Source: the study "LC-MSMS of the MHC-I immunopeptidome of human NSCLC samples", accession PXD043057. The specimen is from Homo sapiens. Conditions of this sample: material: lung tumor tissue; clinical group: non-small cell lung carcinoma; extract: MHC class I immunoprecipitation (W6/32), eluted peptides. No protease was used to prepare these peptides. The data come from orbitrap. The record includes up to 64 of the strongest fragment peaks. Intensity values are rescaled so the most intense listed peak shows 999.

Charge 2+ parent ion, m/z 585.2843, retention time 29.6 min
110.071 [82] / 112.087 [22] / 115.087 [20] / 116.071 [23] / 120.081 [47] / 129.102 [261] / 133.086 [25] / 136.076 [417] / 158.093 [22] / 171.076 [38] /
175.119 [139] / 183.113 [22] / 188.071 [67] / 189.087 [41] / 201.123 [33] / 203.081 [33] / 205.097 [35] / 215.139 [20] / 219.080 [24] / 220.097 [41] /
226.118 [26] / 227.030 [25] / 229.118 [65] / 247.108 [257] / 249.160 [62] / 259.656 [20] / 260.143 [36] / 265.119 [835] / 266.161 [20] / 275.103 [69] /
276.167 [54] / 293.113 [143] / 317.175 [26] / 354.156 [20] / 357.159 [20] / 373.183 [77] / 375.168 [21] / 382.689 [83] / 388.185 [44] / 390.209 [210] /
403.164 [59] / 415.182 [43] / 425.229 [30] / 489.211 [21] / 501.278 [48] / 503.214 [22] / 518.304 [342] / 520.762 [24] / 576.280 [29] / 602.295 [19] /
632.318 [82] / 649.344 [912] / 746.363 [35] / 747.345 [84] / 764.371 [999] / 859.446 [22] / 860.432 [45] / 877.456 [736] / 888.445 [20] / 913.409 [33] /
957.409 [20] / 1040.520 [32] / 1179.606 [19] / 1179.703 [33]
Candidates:
1. EYLDMKNTR | secure, 99%
Chemical formula: C49H80N14O17S
Precursor mass error: -0.5 ppm
Matched intensity: 79%
Protein match: Exocyst complex component 4 (EXOC4, Q96A65)
Residues: 399-407
Observed mass: 1168.554 Da
Ions assigned: {"764.371": "y6+", "649.344": "y5+", "265.119": "a2+", "877.456": "y7+", "136.076": "immonium Y", "518.304": "y4+", "390.209": "y3+", "293.113": "b2+", "175.119": "y1+", "747.345": "y6-NH3+", "382.689": "y6++", "632.318": "y5-NH3+", "373.183": "y3-NH3+", "275.103": "b2-H2O+", "229.118": "int. LD", "276.167": "y2+", "501.278": "y4-NH3+", "860.432": "y7-NH3+", "388.185": "b3-H2O+", "260.143": "int. MK", "746.363": "y6-H2O+", "201.123": "int. LD-CO", "1040.520": "y8+", "576.280": "parent-H2O++", "520.762": "y8++", "158.093": "y1-NH3+", "503.214": "b4-H2O+", "112.087": "immonium R-NH3", "859.446": "y7-H2O+", "375.168": "int. DMK", "489.211": "int. DMKN", "259.656": "y4++"}